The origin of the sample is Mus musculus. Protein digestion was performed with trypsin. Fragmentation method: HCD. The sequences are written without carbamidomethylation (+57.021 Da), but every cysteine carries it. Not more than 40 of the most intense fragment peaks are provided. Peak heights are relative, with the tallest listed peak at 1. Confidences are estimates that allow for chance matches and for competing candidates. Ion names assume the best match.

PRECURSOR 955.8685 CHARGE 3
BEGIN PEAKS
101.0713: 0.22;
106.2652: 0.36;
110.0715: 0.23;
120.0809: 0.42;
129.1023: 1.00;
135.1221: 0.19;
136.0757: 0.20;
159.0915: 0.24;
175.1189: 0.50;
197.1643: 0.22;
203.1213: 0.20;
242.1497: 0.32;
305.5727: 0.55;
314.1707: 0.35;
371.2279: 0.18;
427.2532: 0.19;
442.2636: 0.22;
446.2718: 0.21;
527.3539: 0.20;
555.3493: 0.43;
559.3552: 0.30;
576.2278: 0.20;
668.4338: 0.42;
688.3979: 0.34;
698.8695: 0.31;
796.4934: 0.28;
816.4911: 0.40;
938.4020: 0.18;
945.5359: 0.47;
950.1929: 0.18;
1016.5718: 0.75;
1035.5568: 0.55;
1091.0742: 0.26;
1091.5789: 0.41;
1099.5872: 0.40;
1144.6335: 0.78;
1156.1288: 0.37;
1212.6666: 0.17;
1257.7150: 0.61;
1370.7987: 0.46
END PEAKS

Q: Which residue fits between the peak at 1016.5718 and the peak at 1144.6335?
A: The match is glutamine (Q): gap 128.0617, residue mass 128.0586.

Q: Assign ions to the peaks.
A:
y1 +R: 175.1189
y4 +SLA: 446.2718
y5 +L: 559.3552
y6 +E: 688.3979
y7 +K: 816.4911
y8 +E: 945.5359
y9 +A: 1016.5718
y10 +Q: 1144.6335
y11 +L: 1257.7150
y12 +I: 1370.7987
y19++: 1035.5568
y20++ +Q: 1099.5872
y21++ +L: 1156.1288
y22++ +L: 1212.6666
b3 +KLE: 371.2279
b4 +A: 442.2636
b5 +L: 555.3493
b6 +L: 668.4338
b7 +Q: 796.4934
b13++: 698.8695
y20-NH3++: 1091.0742
a5: 527.3539
precursor-NH3+++: 950.1929
int LQ: 242.1497
int LEA: 314.1707
int LEAL: 427.2532
imm(Q): 101.0713
y20-NH3++ iso1: 1091.5789

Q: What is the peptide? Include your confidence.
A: {"KLEALLQGGEVEEVILQAEKELSLAR": 0.99}

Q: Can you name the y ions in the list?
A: y1, y4, y5, y6, y7, y8, y9, y10, y11, y12, y19, y20, y21 and y22.

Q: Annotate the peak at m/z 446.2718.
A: m/z 446.2718: y4, the last 4 residues (SLAR), charge 1+.

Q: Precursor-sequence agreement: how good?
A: Using the theoretical m/z of 955.8692, one obtains an error of -0.8 ppm.